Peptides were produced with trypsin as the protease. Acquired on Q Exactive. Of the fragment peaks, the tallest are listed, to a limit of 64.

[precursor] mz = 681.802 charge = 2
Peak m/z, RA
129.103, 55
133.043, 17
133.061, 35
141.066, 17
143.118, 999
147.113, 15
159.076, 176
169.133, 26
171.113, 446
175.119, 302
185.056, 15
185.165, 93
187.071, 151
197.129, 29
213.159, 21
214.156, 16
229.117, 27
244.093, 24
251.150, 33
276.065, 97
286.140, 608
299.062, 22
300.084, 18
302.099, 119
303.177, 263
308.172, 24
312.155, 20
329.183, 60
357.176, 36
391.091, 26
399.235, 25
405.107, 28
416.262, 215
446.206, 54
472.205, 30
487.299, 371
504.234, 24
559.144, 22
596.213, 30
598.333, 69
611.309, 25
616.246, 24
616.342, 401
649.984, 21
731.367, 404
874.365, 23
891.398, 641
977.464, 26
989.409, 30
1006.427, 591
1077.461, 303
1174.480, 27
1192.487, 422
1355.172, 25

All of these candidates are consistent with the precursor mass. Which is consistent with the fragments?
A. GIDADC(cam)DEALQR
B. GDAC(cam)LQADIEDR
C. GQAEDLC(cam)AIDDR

Chosen: A (GIDADC(cam)DEALQR).

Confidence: 99%
Peak labels:
mz,ion
143.12,a2
891.40,y7
286.14,b3
1006.43,y8
171.11,b2
1192.49,y10
731.37,y6
616.34,y5
487.30,y4
1077.46,y9
175.12,y1
303.18,y2
416.26,y3
159.08,internal DA-CO
187.07,internal DA
302.10,internal DAD
276.07,internal DC(cam)
598.33,y5-H2O
329.18,a4
446.21,y7 2+
357.18,b4
472.21,b5
405.11,internal C(cam)DE
229.12,internal ID
1174.48,y10-H2O
391.09,internal DC(cam)D
399.24,y3-NH3
874.37,y7-NH3
133.04,immonium C(cam)